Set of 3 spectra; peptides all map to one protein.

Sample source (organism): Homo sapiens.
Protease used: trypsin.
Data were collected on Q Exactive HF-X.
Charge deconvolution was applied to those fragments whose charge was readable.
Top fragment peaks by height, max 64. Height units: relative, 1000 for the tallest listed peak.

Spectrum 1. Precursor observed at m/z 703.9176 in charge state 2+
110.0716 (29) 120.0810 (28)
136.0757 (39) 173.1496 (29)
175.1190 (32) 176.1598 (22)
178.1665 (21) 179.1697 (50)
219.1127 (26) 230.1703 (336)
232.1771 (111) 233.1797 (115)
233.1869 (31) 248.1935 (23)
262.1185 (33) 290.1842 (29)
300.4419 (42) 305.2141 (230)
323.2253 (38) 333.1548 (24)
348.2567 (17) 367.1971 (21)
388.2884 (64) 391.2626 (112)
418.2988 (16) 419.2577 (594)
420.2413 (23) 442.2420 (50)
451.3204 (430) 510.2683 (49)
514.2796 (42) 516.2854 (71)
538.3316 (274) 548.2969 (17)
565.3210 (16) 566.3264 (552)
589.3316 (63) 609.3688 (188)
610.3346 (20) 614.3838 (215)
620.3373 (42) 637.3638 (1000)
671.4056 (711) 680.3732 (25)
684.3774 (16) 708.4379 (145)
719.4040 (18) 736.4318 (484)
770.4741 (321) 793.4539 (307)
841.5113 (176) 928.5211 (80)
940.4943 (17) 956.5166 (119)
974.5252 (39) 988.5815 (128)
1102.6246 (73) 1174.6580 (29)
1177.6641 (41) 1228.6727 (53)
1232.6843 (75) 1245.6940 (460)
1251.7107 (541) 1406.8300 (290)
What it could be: {"[+304.2071]-NFAVGYK[+304.2071]": "99%"}
Fragment annotation: 120.0810 F immonium; 136.0757 Y immonium; 219.1127 int FA; 305.2141 cleaved tag; 391.2626 a1; 419.2577 b1; 451.3204 y1; 538.3316 a2; 566.3264 b2; 609.3688 a3; 614.3838 y2; 620.3373 b3-NH3; 637.3638 b3; 671.4056 y3; 708.4379 a4; 719.4040 b4-NH3; 736.4318 b4; 770.4741 y4; 793.4539 b5; 841.5113 y5; 928.5211 a6; 956.5166 b6; 988.5815 y6; 1406.8300 parent

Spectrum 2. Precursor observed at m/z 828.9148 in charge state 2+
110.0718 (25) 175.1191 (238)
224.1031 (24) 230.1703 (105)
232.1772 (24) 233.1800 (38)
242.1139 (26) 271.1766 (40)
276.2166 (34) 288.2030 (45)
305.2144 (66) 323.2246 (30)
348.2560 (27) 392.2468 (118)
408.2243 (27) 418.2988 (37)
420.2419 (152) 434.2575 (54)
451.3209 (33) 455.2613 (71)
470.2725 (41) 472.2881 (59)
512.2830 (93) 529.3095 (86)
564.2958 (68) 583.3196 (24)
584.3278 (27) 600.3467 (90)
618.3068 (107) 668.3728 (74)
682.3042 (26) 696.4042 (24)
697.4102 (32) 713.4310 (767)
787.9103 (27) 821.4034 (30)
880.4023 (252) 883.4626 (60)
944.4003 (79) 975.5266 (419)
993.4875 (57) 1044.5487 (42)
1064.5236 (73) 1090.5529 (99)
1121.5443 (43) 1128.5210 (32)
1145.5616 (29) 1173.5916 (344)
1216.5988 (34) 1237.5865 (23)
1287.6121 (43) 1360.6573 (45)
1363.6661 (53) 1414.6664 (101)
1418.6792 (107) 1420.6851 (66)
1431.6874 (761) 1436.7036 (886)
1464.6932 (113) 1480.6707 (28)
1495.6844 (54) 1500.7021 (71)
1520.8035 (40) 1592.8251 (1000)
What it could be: {"[+304.2071]-DM[+15.9949]DFDIAGPSIR": "99%"}
Fragment annotation: 175.1191 y1; 224.1031 int GPS-H2O; 242.1139 int GPS; 271.1766 y2-NH3; 288.2030 y2; 305.2144 cleaved tag; 392.2468 a1; 420.2419 b1; 455.2613 y4-NH3; 472.2881 y4; 512.2830 y5-NH3; 529.3095 y5; 583.3196 y6-NH3; 600.3467 y6; 618.3068 b3-CH4SO; 682.3042 b3; 696.4042 y7-NH3; 713.4310 y7; 880.4023 b5-CH4SO; 944.4003 b5; 975.5266 y9; 993.4875 b6-CH4SO; 1064.5236 b7-CH4SO; 1090.5529 y10; 1121.5443 b8-CH4SO; 1128.5210 b7; 1173.5916 y11-CH4SO; 1237.5865 y11; 1464.6932 b11-H2O

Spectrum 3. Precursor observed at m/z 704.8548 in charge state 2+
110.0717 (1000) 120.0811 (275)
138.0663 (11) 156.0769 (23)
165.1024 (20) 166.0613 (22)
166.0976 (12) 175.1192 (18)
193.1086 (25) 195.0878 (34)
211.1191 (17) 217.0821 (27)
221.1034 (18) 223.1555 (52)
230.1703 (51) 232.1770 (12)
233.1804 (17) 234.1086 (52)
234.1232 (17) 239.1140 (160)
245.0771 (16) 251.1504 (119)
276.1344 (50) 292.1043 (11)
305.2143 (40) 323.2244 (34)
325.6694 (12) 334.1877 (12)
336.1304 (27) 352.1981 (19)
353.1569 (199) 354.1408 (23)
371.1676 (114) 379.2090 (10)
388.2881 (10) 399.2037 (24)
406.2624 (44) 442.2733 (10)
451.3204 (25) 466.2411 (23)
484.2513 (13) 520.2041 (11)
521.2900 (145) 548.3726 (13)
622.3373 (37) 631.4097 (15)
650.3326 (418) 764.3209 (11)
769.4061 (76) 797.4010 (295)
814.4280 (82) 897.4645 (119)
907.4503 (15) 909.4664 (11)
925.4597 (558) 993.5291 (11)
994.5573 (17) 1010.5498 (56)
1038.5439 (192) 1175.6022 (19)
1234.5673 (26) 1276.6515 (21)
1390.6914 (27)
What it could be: {"[+304.2071]-TDEFQLHTN": "99%"}
Fragment annotation: 110.0717 H immonium; 120.0811 F immonium; 211.1191 int HT-CO; 217.0821 y2-NH3; 221.1034 int HT-H2O; 223.1555 int LH-CO; 234.1086 y2; 239.1140 int HT; 245.0771 int DE; 251.1504 int LH; 276.1344 int FQ; 305.2143 cleaved tag; 334.1877 int LHT-H2O; 352.1981 int LHT; 353.1569 y3-H2O; 354.1408 y3-NH3; 371.1676 y3; 379.2090 int QLH; 406.2624 b1; 466.2411 y4-H2O; 484.2513 y4; 520.2041 int DEFQ; 521.2900 b2; 622.3373 a3; 650.3326 b3; 769.4061 a4; 797.4010 b4; 897.4645 a5; 907.4503 b5-H2O; 925.4597 b5; 1010.5498 a6; 1038.5439 b6; 1175.6022 b7; 1276.6515 b8

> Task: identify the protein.
Non-selective voltage-gated ion channel VDAC1 (VDAC1, P21796).

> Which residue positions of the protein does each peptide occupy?
DMDFDIAGPSIR (128-139), NFAVGYK (168-174), TDEFQLHTN (175-183).

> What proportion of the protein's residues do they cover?
The coverage comes to 28 of 283 residues, or 10%.